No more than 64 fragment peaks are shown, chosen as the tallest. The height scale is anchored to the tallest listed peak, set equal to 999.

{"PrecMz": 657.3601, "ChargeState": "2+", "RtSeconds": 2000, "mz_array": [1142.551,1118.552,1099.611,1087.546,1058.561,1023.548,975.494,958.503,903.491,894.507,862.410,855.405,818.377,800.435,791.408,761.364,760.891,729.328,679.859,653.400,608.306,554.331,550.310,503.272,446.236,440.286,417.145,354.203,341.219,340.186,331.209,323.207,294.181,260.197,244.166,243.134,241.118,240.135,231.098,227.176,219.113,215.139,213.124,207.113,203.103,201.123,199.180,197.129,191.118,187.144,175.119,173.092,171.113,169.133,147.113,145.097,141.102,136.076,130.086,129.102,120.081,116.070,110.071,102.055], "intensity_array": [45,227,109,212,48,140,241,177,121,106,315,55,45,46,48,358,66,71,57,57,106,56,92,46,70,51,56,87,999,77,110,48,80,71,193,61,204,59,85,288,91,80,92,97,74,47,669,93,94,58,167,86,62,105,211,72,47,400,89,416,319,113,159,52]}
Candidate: LLEGTM(ox)VNVPPK
Estimated probability: 0.99
Modifications: oxidation on M6; Precursor error: -0.3 ppm; Intensity explained: 43%; Bond coverage: 9 of 11; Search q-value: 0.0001; Organism: Prevotella intermedia; Neutral mass: 1312.706 Da
What each peak is: 341.22 is y3, 199.18 is a2, 129.10 is y1-H2O, 227.18 is b2, 1087.55 is y10, 147.11 is y1, 244.17 is y2, 958.50 is y9, 1023.55 is y10-CH4SO, 894.51 is y9-CH4SO, 130.09 is y1-NH3, 294.18 is internal-VPP, 653.40 is y6, 554.33 is y5, 102.06 is immonium E, 440.29 is y4, 323.21 is y3-H2O, 800.44 is y7

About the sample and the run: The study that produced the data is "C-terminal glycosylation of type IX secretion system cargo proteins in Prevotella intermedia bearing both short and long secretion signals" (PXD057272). The sample was sourced from Prevotella intermedia ATCC 25611 = DSM 20706. Sample details: strain: ATCC 25611; medium: brain-heart infusion and tryptic soy broth with hemin, vitamin K and cysteine; time: 24 h growth. The peptides come from proteins digested with trypsin. Instrument = Orbitrap Fusion Lumos.